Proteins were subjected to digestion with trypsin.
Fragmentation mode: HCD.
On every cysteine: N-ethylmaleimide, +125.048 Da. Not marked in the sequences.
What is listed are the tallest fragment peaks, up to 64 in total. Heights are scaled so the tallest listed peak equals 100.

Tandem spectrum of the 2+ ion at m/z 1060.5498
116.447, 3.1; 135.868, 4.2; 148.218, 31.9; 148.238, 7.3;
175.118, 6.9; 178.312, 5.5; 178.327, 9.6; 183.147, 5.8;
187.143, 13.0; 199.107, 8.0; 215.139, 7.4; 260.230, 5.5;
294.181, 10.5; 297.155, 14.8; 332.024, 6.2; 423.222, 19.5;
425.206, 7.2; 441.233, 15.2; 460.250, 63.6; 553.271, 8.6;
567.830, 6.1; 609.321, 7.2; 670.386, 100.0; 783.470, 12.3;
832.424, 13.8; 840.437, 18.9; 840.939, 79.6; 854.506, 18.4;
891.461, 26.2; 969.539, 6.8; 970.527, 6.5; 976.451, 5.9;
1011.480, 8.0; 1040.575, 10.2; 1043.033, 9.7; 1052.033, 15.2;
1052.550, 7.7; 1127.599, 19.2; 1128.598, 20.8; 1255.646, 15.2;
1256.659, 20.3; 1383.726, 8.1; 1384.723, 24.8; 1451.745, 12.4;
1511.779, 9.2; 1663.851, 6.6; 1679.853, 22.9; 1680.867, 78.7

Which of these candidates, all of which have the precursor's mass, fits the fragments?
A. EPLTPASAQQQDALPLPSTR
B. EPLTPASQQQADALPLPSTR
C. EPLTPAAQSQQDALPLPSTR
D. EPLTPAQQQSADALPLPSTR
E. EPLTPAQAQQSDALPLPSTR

D: EPLTPAQQQSADALPLPSTR. Counting the matched b and y ions gives 11 for A, 12 for B, 11 for C, 14 for D and 12 for E.

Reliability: 99%
Peak assignments:
175.118  y1
460.250  y4
670.386  y6
783.470  y7
854.506  y8
969.539  y9
1040.575  y10
1127.599  y11
1383.726  y13
1511.779  y14
1679.853  y16
840.437  y16^2
441.233  b4
609.321  b6
423.222  b4-H2O
199.107  a2
1052.033  p-NH3^2
187.143  LT-CO internal
215.139  LT internal
297.155  PAQ internal
553.271  PAQQQ internal
1128.598  y11 13C